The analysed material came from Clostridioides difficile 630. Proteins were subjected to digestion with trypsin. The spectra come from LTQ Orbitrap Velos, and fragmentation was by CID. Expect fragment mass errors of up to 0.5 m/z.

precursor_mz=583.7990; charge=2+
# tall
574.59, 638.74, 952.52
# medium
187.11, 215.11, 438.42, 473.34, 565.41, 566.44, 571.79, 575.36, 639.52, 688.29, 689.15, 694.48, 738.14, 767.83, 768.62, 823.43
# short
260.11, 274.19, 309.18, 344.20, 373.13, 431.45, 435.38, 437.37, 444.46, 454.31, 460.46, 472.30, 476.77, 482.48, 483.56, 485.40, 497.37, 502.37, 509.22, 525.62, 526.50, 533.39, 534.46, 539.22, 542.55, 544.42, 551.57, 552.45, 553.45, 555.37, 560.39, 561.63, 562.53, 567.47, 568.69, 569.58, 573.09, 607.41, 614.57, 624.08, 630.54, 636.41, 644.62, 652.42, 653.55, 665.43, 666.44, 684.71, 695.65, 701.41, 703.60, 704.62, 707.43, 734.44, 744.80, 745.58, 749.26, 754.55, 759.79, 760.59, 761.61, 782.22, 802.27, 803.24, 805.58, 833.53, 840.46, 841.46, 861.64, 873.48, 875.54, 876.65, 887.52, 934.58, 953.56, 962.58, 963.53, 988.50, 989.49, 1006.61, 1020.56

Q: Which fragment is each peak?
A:
mz,ion
187.11,a2
215.11,b2
344.20,b3
473.34,b4
560.39,b5
574.59,precursor-H2O²⁺
607.41,y5
694.48,y6
695.65,y6+i
707.43,b6
823.43,y7
952.52,y8
953.56,y8+i
1020.56,b9

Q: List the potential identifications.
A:
- TLEESFELAK [secure]